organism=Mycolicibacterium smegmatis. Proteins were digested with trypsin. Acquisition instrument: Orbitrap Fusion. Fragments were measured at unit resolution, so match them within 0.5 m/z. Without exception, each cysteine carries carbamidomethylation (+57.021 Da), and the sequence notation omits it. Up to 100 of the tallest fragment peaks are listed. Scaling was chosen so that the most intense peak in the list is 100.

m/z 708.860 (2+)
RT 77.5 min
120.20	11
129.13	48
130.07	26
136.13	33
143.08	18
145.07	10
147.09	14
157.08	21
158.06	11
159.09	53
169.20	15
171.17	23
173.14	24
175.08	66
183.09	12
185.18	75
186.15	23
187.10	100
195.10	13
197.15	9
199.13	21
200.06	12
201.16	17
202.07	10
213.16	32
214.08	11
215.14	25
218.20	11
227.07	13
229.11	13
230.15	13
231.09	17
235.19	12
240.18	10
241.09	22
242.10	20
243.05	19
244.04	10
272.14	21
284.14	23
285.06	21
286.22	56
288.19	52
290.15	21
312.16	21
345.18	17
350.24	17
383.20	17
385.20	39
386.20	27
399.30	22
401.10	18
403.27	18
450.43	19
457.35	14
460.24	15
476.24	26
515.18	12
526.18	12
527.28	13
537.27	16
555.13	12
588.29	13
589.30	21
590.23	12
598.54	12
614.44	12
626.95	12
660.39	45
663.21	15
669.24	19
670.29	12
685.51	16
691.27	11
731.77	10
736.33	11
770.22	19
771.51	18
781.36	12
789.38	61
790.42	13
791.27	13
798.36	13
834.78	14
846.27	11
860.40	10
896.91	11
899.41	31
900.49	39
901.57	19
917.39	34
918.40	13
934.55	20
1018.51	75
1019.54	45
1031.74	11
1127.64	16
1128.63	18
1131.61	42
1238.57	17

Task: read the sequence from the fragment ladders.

The uncharged mass of the precursor at m/z 708.860 (2+) is 1415.705 Da.

We read the y series from the C-terminus, starting from water plus a proton (19.018):
y1 175.08: +156.06 = R
y2 290.15: +115.07 = D
y3 476.24: +186.09 = W
y4 589.30: +113.06 = L/I
y5 660.39: +71.09 = A
y6 789.38: +128.99 = E
y7 917.39: +128.01 = K/Q
y8 1018.51: +101.12 = T
y9 1131.61: +113.10 = L/I
From the final y ion to the full peptide (MH+): 285.10 = a gap, perhaps E + R, or V + W

b ions in order from the N-terminus, measured from a proton (1.007):
b? 187.10: +186.09 = a gap, perhaps W, or A + D, or E + G, or S + V
b? 286.22: +99.12 = V
b? 399.30: +113.08 = L/I
b? 1127.64: +728.34 = a gap (residues unknown)
From the final b ion to the whole peptide (MH+ minus water): 271.06 = a gap, perhaps D + R

These singly charged ions give only part of the sequence: [186.09 Da]VLT(K/Q)EALWDR. Each L may be isoleucine.

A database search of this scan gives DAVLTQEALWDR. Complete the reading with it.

186.09 Da is DA, whose residues add up to 186.064.
Total: 1415.704 Da calculated, 1415.705 Da from the precursor.

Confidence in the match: high
What each peak is:
y(1)-H2O	157.08
y(1)	175.08
b(2)	187.10
y(2)-H2O	272.14
b(3)	286.22
y(2)	290.15
b(4)	399.30
y(3)	476.24
y(4)	589.30
y(5)	660.39
y(6)	789.38
y(6) isotope	790.42
y(7)	917.39
y(7) isotope	918.40
y(8)	1018.51
y(8) isotope	1019.54
b(10)	1127.64
y(9)	1131.61